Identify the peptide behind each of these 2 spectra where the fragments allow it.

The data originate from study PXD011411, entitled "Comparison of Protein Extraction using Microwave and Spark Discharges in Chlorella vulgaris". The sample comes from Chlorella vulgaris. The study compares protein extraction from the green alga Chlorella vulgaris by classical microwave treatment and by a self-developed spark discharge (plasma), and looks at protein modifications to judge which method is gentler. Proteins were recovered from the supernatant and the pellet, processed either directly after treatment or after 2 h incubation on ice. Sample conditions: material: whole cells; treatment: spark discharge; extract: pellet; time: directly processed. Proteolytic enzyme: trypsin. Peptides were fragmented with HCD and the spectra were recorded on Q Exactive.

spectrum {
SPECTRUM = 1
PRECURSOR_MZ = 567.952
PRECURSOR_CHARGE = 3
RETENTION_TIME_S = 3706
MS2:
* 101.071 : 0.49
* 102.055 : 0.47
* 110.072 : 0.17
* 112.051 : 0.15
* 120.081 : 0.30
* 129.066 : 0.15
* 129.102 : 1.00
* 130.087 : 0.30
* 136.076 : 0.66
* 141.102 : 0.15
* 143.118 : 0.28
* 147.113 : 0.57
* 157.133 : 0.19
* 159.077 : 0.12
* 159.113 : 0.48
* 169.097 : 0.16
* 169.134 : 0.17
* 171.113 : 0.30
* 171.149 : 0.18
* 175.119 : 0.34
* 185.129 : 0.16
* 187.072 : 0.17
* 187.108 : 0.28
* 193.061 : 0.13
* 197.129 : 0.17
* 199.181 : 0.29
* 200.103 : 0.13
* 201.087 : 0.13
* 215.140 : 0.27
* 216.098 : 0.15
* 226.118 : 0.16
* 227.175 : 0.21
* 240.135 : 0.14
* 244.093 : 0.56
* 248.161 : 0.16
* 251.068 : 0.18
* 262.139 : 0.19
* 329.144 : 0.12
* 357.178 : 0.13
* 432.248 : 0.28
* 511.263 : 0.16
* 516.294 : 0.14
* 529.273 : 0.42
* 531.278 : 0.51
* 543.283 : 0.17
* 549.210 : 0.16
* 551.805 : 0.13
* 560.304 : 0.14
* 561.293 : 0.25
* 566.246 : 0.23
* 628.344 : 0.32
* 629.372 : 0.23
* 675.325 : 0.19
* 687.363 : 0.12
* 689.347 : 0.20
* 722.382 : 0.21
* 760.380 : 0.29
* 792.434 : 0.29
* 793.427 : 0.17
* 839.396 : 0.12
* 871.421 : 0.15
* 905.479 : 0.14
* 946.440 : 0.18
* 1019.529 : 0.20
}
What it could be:
  KGAANSVQDAAQEAVDK, probability 99%
Mods: none
Specificity: one end was not made by the enzyme
Annotation:
* 129.102 = y1-H2O
* 147.113 = y1
* 101.071 = imm(Q)
* 102.055 = imm(E)
* 529.273 = b6
* 628.344 = b7
* 120.081 = b3-H2O++
* 130.087 = y1-NH3
* 760.380 = y7
* 432.248 = y4
* 561.293 = y5
* 689.347 = y6
* 262.139 = y2
* 946.440 = y9
* 543.283 = y5-H2O
* 511.263 = b6-H2O
* 169.097 = b2-NH3
* 871.421 = b9
* 240.135 = b3-NH3
* 200.103 = int. GAA
* 329.144 = int. AQE

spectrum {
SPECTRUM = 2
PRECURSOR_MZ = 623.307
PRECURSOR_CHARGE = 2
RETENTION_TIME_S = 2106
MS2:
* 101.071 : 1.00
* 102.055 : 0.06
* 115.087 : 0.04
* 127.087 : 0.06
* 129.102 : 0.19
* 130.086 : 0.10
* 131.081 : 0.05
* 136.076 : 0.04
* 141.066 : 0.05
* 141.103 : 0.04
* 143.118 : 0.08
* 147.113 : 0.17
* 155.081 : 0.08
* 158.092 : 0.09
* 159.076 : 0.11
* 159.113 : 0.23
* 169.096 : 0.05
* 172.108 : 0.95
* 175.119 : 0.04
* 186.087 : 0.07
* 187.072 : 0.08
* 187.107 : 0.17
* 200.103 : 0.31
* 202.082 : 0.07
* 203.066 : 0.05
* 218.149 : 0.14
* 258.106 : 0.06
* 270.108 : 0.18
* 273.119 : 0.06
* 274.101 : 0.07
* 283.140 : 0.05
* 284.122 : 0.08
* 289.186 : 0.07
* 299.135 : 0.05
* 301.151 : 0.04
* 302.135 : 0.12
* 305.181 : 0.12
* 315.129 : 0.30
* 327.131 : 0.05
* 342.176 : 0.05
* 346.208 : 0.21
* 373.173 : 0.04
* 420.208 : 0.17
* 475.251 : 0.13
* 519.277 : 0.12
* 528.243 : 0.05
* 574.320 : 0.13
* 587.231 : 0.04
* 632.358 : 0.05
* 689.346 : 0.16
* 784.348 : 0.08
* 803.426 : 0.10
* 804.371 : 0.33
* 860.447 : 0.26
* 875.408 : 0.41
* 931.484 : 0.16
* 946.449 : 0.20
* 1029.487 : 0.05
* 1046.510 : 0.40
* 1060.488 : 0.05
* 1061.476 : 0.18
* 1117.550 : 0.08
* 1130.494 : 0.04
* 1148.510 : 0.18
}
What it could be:
  [+57.0215]-AADAGGNLVDSAK, probability 80%
  something unlisted, probability 20%
Annotation:
* 101.071 = a1
* 172.108 = a2
* 1046.510 = y11
* 200.103 = b2
* 315.129 = b3
* 860.447 = y9
* 129.102 = y1-H2O
* 147.113 = y1
* 420.208 = y4
* 931.484 = y10
* 218.149 = y2
* 305.181 = y3
* 302.135 = int. VDS
* 519.277 = y5
* 159.076 = int. SA
* 803.426 = y8
* 130.086 = y1-NH3
* 284.122 = int. VDS-H2O
* 187.072 = int. AD
* 1117.550 = y12
* 274.101 = int. DSA
* 186.087 = int. AGG
* 258.106 = int. ADA
* 632.358 = y6
* 141.066 = int. SA-H2O
* 131.081 = int. SA-CO
* 203.066 = int. DS
* 342.176 = int. GGNL
* 1029.487 = y11-NH3
* 373.173 = int. VDSA